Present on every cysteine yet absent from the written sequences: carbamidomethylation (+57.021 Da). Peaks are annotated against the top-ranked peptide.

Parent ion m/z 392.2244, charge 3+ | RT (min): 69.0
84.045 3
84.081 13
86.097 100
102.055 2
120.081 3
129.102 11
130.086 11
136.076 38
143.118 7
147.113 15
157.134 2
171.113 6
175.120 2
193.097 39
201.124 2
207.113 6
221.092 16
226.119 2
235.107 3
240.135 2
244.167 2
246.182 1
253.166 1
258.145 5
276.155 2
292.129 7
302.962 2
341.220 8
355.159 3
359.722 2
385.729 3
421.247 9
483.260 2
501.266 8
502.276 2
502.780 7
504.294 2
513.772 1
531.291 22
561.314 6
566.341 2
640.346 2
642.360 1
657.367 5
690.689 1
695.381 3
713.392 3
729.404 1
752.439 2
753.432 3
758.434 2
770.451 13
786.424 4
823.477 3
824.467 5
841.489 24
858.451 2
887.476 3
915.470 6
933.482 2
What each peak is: 147.113 y1; 276.155 y2; 501.266 y4; 657.367 y5; 770.451 y6; 385.729 y6++; 841.489 y7; 421.247 y7++; 502.780 y8++; 531.291 y9++; 171.113 b2; 129.102 y1-H2O; 130.086 y1-NH3; 258.145 y2-H2O; 483.260 y4-H2O; 640.346 y5-NH3; 752.439 y6-H2O; 823.477 y7-H2O; 824.467 y7-NH3; 143.118 a2; 193.097 GY-CO internal; 207.113 YA-CO internal; 221.092 GY internal; 226.119 PQ internal; 235.107 YA internal; 292.129 GYA internal; 355.159 PQE internal; 504.294 YALR internal; 84.045 imm(E-H2O); 84.081 imm(K-NH3); 86.097 imm(L/I); 102.055 imm(E); 136.076 imm(Y)
Putative IDs:
* LGYALRPQEK [secure]
PTMs: none
Mass error: +0.6 ppm
Share of listed intensity explained: 85%
From protein: L-amino-acid oxidase (IL4I1, Q96RQ9)
Position in protein: 166-175
Taxon: Homo sapiens
Measured neutral mass: 1173.651 Da

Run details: The specimen is from Homo sapiens. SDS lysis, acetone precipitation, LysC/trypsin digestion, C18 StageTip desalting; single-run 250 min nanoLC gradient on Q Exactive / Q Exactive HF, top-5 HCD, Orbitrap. The sample: material: high-grade serous ovarian tumour tissue; clinical group: high-grade serous ovarian cancer. Protease used: trypsin. Fragmentation: HCD.